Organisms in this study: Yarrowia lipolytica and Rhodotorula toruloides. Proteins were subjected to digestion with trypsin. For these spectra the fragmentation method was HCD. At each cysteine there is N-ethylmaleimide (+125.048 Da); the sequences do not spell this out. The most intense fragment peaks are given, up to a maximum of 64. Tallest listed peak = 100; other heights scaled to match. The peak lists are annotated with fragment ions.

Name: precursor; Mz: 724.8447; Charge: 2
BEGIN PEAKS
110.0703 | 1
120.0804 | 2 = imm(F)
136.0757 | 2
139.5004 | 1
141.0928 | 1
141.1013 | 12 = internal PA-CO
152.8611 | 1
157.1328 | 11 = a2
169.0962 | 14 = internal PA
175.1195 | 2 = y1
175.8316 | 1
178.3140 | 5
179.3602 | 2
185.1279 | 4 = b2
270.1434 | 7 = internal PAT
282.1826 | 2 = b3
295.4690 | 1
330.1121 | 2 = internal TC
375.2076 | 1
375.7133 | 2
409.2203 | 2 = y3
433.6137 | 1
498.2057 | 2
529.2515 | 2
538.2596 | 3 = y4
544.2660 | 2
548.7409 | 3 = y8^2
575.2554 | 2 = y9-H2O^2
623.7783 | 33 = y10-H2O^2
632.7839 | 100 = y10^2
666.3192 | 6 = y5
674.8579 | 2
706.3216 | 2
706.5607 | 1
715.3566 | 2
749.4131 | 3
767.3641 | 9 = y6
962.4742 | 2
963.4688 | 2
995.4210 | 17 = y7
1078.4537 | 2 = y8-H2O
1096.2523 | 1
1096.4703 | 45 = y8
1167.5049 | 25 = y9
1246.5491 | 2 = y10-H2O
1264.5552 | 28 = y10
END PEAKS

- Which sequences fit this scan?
    ALPATCTQESFR - 99%

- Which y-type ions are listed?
  y1, y3, y4, y5, y6, y7, y8, y9 and y10.

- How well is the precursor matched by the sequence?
  The error is -1.2 ppm, given a calculated m/z of 724.8456.

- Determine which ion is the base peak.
  m/z 632.7839 is assigned as y10^2, that is, the last 10 residues (PATCTQESFR), charge 2+.